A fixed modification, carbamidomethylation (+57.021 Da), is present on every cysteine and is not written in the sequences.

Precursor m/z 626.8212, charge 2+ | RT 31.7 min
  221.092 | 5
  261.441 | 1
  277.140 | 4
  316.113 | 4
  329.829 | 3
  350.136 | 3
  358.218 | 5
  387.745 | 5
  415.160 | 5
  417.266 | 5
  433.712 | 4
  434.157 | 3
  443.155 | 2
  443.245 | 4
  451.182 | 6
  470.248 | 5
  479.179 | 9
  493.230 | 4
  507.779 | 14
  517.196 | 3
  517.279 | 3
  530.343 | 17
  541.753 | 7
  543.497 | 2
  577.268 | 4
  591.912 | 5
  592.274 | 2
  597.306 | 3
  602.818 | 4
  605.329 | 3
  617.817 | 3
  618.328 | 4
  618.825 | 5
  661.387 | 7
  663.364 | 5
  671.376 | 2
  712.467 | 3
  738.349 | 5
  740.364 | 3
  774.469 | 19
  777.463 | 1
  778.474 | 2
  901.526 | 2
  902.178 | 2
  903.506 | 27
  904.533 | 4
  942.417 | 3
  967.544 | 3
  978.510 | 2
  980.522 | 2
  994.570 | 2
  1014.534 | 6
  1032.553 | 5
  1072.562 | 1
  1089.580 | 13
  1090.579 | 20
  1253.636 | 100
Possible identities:
#1 YGEELMINKR (0.99)
PTMs: none | Formula: C54H89N15O17S | Theoretical neutral mass: 1251.6282 Da | Mass error: -0.2 ppm | Cleavages seen: 6 of 9 | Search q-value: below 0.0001 | Stretches of unproven order: I7-R10
Interpreted peaks: 903.506 is y7, 774.469 is y6, 530.343 is y4, 507.779 is y8-H2O 2+, 1089.580 is y9, 479.179 is b4, 661.387 is y5, 1014.534 is y8-H2O, 451.182 is a4, 358.218 is internal LMI, 221.092 is b2, 1032.553 is y8, 316.113 is internal GEE, 350.136 is b3, 617.817 is precursor-H2O 2+

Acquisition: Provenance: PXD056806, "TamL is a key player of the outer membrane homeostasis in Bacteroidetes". In terms of species, the sample is from Flavobacterium johnsoniae. Enzyme used for proteolysis: trypsin. The instrument was timsTOF Pro.